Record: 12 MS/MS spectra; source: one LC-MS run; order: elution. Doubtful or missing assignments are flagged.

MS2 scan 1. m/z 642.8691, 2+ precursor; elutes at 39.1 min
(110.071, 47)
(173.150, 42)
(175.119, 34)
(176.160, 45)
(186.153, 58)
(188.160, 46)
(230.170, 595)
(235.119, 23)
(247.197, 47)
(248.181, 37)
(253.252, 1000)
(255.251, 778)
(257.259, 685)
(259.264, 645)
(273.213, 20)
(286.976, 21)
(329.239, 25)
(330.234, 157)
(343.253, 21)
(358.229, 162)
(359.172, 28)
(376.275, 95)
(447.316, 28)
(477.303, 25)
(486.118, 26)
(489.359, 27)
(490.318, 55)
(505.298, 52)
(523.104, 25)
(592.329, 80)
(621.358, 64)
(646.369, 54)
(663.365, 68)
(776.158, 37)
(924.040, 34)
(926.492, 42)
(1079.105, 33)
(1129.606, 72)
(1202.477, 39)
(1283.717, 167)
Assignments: 376.275 is y1 | 490.318 is y2 | 621.358 is y3 | 926.492 is y6 | 358.229 is b1 | 505.298 is b2 | 592.329 is b3 | 663.365 is b4 | 330.234 is a1 | 477.303 is a2 | 1283.717 is precursor | 230.170 is cleaved tag
Top candidate: (tmt)-QFSAMNK(tmt) at M+1
Est. probability: 0.90

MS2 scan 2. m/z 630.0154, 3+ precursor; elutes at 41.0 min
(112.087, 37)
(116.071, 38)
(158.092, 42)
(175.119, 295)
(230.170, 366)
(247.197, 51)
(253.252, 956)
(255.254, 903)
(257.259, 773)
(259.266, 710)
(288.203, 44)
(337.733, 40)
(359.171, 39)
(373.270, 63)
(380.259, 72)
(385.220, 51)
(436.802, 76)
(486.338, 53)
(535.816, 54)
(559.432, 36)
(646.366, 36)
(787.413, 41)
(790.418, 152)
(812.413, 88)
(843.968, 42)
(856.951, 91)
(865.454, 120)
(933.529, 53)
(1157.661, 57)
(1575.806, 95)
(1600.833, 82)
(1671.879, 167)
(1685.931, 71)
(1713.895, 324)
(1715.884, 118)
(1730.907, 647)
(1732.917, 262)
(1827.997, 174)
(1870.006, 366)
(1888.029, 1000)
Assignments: 175.119 is y1 | 288.203 is y2 | 646.366 is y5 | 790.418 is y7 | 337.733 is b2++ | 1600.833 is b11 | 158.092 is y1-NH3 | 385.220 is y3-NH3 | 559.432 is a1 | 1888.029 is precursor | 112.087 is imm(R-NH3) | 230.170 is cleaved tag
Top candidate: (tmt)-K(tmt)SVSSESGPFNLR with a sodium ion in place of a proton (+21.982 Da) (unlocalised)
Est. probability: 0.40

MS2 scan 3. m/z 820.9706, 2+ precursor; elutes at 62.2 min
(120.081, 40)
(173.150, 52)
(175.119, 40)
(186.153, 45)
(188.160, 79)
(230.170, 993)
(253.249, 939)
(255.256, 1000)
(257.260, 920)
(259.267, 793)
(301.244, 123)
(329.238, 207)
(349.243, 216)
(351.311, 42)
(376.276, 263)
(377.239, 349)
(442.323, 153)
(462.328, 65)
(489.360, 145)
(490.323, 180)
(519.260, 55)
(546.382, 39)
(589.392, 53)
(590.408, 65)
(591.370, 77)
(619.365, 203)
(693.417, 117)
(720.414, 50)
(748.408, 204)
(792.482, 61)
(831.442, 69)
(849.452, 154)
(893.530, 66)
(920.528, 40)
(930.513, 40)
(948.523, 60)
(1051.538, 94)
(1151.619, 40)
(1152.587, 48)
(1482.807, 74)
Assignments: 376.276 is y1 | 489.360 is y2 | 590.408 is y3 | 693.417 is y4 | 792.482 is y5 | 893.530 is y6 | 1151.619 is y8 | 377.239 is b1 | 490.323 is b2 | 619.365 is b3 | 748.408 is b4 | 849.452 is b5 | 948.523 is b6 | 1051.538 is b7 | 1152.587 is b8 | 831.442 is b5-H2O | 930.513 is b6-H2O | 349.243 is a1 | 462.328 is a2 | 591.370 is a3 | 720.414 is a4 | 920.528 is a6 | 120.081 is imm(F) | 230.170 is cleaved tag
Top candidate: [+229.1629]-FLEETVCTLK[+229.1629]
Est. probability: 0.90

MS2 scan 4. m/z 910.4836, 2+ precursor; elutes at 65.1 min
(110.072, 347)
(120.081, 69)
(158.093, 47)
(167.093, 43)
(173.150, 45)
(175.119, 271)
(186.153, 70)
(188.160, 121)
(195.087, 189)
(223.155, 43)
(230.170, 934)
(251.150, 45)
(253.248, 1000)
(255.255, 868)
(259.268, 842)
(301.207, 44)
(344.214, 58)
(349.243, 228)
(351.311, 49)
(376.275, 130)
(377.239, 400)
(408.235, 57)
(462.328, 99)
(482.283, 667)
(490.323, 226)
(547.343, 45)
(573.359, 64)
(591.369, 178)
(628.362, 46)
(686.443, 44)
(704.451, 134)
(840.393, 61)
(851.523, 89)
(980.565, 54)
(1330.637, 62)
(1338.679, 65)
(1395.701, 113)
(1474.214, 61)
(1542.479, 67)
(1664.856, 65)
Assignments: 175.119 is y1 | 482.283 is y4 | 840.393 is y7 | 1330.637 is y11 | 377.239 is b1 | 490.323 is b2 | 591.369 is b3 | 704.451 is b4 | 851.523 is b5 | 980.565 is b6 | 1338.679 is b9 | 1395.701 is b10 | 158.093 is y1-NH3 | 408.235 is y3-NH3 | 573.359 is b3-H2O | 686.443 is b4-H2O | 349.243 is a1 | 462.328 is a2 | 167.093 is internal GH-CO | 195.087 is internal GH | 223.155 is internal HI-CO | 251.150 is internal HI | 110.072 is imm(H) | 120.081 is imm(F) | 230.170 is cleaved tag
Top candidate: (tmt)-FLTLFENEN(deam)GHIR
Est. probability: 0.99

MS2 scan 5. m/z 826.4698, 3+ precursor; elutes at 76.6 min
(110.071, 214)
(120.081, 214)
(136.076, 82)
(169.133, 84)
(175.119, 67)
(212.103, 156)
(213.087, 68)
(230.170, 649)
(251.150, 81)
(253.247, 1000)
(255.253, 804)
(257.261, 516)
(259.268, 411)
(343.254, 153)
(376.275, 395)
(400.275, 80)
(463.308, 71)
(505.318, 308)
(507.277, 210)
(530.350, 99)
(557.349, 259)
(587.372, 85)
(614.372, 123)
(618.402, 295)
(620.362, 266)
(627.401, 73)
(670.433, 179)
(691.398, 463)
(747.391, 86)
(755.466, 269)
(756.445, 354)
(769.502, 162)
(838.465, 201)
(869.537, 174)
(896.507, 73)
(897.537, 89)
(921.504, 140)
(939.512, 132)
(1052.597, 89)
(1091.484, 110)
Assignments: 376.275 is y1 | 505.318 is y2 | 618.402 is y3 | 755.466 is y4 | 507.277 is b3 | 620.362 is b4 | 691.398 is b5 | 838.465 is b6 | 939.512 is b7 | 1052.597 is b8 | 921.504 is b7-H2O | 110.071 is imm(H) | 120.081 is imm(F) | 136.076 is imm(Y) | 230.170 is cleaved tag
Top candidate: (tmt)-GGYLAFTLPDSTGVLHLEK(tmt) at M+1
Est. probability: 0.99

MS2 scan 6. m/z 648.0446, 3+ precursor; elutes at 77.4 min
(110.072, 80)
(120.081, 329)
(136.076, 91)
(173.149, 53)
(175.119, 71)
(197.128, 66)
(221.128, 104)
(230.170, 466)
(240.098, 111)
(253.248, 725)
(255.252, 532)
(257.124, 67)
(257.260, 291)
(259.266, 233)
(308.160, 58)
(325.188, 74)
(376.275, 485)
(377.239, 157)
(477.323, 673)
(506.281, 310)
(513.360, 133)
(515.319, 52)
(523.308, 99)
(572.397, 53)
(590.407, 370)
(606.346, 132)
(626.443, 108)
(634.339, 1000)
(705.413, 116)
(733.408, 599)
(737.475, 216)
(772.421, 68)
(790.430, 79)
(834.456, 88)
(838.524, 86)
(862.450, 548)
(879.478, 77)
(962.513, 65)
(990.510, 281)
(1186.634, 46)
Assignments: 376.275 is y1 | 477.323 is y2 | 590.407 is y3 | 737.475 is y4 | 838.524 is y5 | 377.239 is b1 | 506.281 is b2 | 634.339 is b3 | 733.408 is b4 | 862.450 is b5 | 990.510 is b6 | 572.397 is y3-H2O | 1186.634 is b8-H2O | 606.346 is a3 | 705.413 is a4 | 834.456 is a5 | 962.513 is a6 | 120.081 is imm(F) | 230.170 is cleaved tag
Top candidate: (tmt)-FEQVEQLTFLTK(tmt) at M+1
Est. probability: 0.99

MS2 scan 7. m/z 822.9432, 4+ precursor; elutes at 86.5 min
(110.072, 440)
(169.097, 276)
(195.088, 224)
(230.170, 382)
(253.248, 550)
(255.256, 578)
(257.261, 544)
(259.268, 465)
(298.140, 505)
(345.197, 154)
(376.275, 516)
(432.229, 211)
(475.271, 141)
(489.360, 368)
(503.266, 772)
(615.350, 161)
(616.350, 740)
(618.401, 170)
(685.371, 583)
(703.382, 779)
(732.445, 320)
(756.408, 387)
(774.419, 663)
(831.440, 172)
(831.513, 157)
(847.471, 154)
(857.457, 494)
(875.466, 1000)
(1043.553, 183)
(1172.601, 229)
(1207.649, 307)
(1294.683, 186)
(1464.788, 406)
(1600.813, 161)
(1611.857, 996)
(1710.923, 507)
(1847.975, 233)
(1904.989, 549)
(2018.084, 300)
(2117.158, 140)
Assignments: 376.275 is y1 | 489.360 is y2 | 618.401 is y3 | 732.445 is y4 | 831.513 is y5 | 1207.649 is y8 | 1294.683 is y9 | 1464.788 is y11 | 1611.857 is y12 | 1710.923 is y13 | 1847.975 is y14 | 1904.989 is y15 | 2018.084 is y16 | 2117.158 is y17 | 345.197 is b1 | 432.229 is b2 | 503.266 is b3 | 616.350 is b4 | 703.382 is b5 | 774.419 is b6 | 875.466 is b7 | 1043.553 is b9 | 1172.601 is b10 | 685.371 is b5-H2O | 756.408 is b6-H2O | 857.457 is b7-H2O | 475.271 is a3 | 847.471 is a7 | 169.097 is internal PA | 195.088 is internal GH | 298.140 is internal PAE | 110.072 is imm(H) | 230.170 is cleaved tag
Top candidate: (tmt)-DSAISATPAEVLGHVFGLSPQEVNELK(tmt) and a sodium ion in place of a proton (+21.982 Da), position not fixed by the fragments
Est. probability: 0.90

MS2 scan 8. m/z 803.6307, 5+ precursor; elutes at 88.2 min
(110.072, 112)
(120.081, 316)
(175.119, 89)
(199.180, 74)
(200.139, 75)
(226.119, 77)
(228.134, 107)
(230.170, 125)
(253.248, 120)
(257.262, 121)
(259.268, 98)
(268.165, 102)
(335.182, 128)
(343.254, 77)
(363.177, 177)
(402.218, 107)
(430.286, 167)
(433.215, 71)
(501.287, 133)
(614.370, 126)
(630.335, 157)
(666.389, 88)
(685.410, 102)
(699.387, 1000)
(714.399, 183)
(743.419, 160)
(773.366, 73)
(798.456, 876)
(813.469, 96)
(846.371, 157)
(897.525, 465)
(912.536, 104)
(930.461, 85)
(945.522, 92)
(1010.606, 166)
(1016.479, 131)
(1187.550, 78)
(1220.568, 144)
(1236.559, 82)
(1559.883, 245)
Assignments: 175.119 is y1 | 846.371 is y7 | 1016.479 is y9 | 343.254 is b1 | 430.286 is b2 | 699.387 is b5 | 798.456 is b6 | 945.522 is b7 | 200.139 is internal IN-CO | 226.119 is internal PAG | 228.134 is internal IN | 268.165 is internal PVA | 363.177 is internal PAGH | 110.072 is imm(H) | 120.081 is imm(F) | 230.170 is cleaved tag
Top candidate: (tmt)-LSPGDVFVIPAGHPVAINASSDLNLIGLGINAENNER at M+1
Est. probability: 0.25
Lower-ranked matches: (tmt)-LSPGDVFVIPAGHPVAIN(deam)ASSDLNLIGLGINAENNER (confidence 0.15); (tmt)-LSPGDVFVIPAGHPVAINASSDLN(deam)LIGLGINAENNER (confidence 0.15)

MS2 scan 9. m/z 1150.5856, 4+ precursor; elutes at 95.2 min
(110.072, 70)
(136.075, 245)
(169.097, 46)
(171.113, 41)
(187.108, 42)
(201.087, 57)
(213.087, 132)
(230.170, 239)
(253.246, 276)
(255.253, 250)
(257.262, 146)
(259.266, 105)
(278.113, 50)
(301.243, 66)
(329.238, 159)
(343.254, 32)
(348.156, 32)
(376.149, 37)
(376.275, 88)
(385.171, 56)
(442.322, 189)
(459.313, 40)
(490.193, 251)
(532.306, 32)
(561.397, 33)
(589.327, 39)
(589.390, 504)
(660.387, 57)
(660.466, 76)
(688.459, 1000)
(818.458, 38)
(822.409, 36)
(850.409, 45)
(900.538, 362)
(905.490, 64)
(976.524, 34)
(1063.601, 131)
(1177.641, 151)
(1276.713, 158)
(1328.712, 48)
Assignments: 376.275 is y1 | 329.238 is b1 | 442.322 is b2 | 589.390 is b3 | 688.459 is b4 | 900.538 is b6 | 1063.601 is b7 | 1177.641 is b8 | 1276.713 is b9 | 459.313 is y2-CH4SO | 660.387 is y4-CH4SO | 818.458 is y6-CH4SO | 905.490 is y7-CH4SO | 976.524 is y8-CH4SO | 301.243 is a1 | 561.397 is a3 | 660.466 is a4 | 169.097 is internal PA | 171.113 is internal VA | 187.108 is internal VS | 201.087 is internal AE | 213.087 is internal PD | 278.113 is internal YN | 376.149 is internal PDY | 385.171 is internal PASE | 490.193 is internal PDYN | 110.072 is imm(H) | 136.075 is imm(Y) | 230.170 is cleaved tag
Top candidate: (tmt)-VIFVPDYNVSVAEMLIPASELSQHISTAGMEASGTSNM(ox)K(tmt) at M+1
Est. probability: 0.15
Lower-ranked matches: (tmt)-VIFVPDYNVSVAEMLIPASELSQHISTAGM(ox)EASGTSNMK(tmt) at M+1 (confidence 0.15); (tmt)-VIFVPDYNVSVAEM(ox)LIPASELSQHISTAGMEASGTSNMK(tmt) at M+1 (confidence 0.15)

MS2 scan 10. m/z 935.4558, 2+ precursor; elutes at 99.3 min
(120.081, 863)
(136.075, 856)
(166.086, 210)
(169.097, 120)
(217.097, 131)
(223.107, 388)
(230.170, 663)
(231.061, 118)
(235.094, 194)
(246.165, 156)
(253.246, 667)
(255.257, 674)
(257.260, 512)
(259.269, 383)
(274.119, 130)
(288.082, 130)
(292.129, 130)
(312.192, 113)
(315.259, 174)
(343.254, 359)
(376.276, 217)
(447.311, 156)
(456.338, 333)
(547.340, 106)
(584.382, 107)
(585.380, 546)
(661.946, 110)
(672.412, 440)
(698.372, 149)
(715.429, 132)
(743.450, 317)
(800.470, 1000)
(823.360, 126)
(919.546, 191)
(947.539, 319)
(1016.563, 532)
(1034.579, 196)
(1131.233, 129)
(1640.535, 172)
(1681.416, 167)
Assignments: 166.086 is y1 | 223.107 is y2 | 343.254 is b1 | 456.338 is b2 | 585.380 is b3 | 672.412 is b4 | 743.450 is b5 | 800.470 is b6 | 947.539 is b7 | 1034.579 is b8 | 292.129 is y3-H2O | 1016.563 is b8-H2O | 315.259 is a1 | 919.546 is a7 | 120.081 is imm(F) | 136.075 is imm(Y) | 230.170 is cleaved tag
Top candidate: [+229.1629]-LIESAGFSYC[+45.9877]ITSGF
Est. probability: 0.90

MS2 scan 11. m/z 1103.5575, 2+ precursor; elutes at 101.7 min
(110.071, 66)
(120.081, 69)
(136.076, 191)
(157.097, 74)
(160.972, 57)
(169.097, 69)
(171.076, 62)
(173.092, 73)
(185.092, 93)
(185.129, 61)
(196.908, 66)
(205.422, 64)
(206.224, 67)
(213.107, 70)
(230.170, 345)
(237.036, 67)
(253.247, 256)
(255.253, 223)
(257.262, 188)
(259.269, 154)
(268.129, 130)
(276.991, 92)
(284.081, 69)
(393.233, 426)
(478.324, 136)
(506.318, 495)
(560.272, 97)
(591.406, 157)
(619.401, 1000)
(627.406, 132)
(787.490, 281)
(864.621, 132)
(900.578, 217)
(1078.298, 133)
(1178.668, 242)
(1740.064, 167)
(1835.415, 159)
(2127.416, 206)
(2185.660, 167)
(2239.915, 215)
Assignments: 393.233 is b1 | 506.318 is b2 | 619.401 is b3 | 787.490 is b5 | 900.578 is b6 | 1178.668 is b8 | 478.324 is a2 | 591.406 is a3 | 157.097 is internal PS-CO | 169.097 is internal PA | 185.092 is internal PS | 185.129 is internal AL | 237.036 is internal SC[+45.9877] | 560.272 is internal PALYD | 136.076 is imm(Y) | 230.170 is cleaved tag
Top candidate: [+229.1629]-YLLPALYDPSTSSC[+45.9877]STLV at M+1
Est. probability: 0.85

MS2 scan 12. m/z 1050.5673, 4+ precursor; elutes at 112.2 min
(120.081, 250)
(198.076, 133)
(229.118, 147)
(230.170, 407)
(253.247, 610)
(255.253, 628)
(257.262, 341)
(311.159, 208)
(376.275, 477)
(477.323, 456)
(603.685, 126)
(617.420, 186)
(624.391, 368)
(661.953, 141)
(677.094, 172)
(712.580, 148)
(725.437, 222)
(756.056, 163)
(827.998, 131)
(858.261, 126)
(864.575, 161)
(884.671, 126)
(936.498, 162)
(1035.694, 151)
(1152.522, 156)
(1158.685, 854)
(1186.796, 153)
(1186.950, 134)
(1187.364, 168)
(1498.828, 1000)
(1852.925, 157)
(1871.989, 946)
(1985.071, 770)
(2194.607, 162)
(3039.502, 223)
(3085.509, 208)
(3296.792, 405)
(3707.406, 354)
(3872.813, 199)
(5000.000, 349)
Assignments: 376.275 is y1 | 477.323 is y2 | 624.391 is y3 | 725.437 is y4 | 1158.685 is b8 | 1498.828 is b11 | 1871.989 is b14 | 936.498 is b14++ | 1985.071 is b15 | 229.118 is internal LD | 120.081 is imm(F) | 230.170 is cleaved tag
Top candidate: (tmt)-TGTGPASK(tmt)PNEPFELFADVDASVLDELLTTFTK(tmt) at M+1
Est. probability: 0.90

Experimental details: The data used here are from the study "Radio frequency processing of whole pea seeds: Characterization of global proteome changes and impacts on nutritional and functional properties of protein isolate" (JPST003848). Sample from Lathyrus oleraceus subsp. oleraceus. Experimental condition: material: seed protein isolate. Digest: trypsin. Acquired on Q Exactive.